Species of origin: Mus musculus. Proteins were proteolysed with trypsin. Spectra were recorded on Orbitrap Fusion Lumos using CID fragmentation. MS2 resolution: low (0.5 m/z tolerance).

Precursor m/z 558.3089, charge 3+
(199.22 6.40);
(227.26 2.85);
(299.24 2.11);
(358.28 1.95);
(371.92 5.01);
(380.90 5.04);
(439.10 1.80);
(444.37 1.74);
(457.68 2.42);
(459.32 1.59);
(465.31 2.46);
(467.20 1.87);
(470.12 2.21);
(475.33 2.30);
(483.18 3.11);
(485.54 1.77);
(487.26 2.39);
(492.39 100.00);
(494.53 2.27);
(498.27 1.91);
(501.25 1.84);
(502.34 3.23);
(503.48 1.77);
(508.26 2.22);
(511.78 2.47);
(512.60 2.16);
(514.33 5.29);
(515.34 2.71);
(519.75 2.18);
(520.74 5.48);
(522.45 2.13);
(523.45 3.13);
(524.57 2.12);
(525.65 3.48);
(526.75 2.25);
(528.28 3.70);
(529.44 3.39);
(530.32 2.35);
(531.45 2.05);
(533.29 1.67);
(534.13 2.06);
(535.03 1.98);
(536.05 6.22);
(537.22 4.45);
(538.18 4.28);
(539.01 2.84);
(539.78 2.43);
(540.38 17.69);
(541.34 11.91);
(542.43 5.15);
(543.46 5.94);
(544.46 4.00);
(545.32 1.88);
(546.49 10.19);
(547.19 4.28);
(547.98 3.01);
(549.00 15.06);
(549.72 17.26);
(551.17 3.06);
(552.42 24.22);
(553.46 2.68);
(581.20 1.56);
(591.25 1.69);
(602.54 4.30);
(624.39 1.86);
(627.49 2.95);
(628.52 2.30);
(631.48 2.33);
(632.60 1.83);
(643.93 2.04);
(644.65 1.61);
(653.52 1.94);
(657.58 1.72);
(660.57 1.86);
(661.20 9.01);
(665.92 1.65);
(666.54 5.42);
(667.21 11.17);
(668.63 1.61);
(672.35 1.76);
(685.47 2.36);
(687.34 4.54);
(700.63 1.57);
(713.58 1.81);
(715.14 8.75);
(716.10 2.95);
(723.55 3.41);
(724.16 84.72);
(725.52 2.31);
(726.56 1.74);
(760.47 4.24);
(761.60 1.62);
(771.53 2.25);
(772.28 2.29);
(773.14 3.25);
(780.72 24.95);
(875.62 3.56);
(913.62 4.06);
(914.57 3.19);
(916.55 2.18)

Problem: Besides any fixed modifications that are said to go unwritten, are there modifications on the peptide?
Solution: No, none to report.

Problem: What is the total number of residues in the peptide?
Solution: Peptide length = 14 residues.

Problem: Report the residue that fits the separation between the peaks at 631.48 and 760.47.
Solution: The interval measures 128.99 and matches glutamate (E), residue mass 129.04.

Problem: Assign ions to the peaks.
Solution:
- y4, 502.34
- y5 +E, 631.48
- y6 +E, 760.47
- y12(2+), 724.16
- y13(2+) +I, 780.72
- b2 +II, 227.26
- b6, 685.47
- b8 +LD, 913.62
- y9-18(2+), 549.72
- y12-18(2+), 715.14
- b5-17, 540.38
- b6-18, 667.21
- a2, 199.22
- p-18(3+), 552.42
- y6+i, 761.60

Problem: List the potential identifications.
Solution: IIDKSQLDEENLKK - 99%

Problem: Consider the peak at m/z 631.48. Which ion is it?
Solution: The ion y5 gives the peak at m/z 631.48; it corresponds to the last 5 residues (ENLKK), charge 1+.

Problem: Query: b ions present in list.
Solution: b2, b6 and b8.